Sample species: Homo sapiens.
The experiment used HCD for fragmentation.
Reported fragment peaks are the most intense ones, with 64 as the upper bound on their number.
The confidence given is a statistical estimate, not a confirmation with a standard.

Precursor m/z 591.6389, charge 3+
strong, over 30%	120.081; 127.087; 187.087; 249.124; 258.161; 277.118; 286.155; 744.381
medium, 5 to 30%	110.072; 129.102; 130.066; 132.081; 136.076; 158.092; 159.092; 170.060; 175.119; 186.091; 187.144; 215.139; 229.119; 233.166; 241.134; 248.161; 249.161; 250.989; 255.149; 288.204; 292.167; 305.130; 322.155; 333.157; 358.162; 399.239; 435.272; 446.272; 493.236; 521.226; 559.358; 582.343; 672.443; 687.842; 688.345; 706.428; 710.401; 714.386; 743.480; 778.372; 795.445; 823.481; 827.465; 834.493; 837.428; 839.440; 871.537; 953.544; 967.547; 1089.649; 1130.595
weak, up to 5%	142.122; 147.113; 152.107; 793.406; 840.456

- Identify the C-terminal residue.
  Arginine, i.e. R.

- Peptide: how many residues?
  The peptide is 13 residues long.

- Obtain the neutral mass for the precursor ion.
  From (m/z − 1.00728) × 3 we get 1771.895 Da.

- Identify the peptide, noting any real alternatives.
  VWLDEYKEQFFLR
Match confidence: 0.99

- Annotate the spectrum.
  120.081 (imm. F), 136.076 (imm. Y), 158.092 (y1-NH3), 159.092 (imm. W), 175.119 (y1), 229.119 (int. LD), 258.161 (a2), 286.155 (b2), 288.204 (y2), 292.167 (int. YK), 358.162 (int. LDE), 399.239 (b3), 435.272 (y3), 521.226 (int. LDEY), 582.343 (y4), 687.842 (y10 2+), 688.345 (y10 2+ iso1), 710.401 (y5), 744.381 (y11 2+), 837.428 (y12 2+), 839.440 (y6), 967.547 (y7), 1130.595 (y8)

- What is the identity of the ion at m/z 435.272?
  It is y3 at m/z 435.272: the last 3 residues (FLR), charge 1+.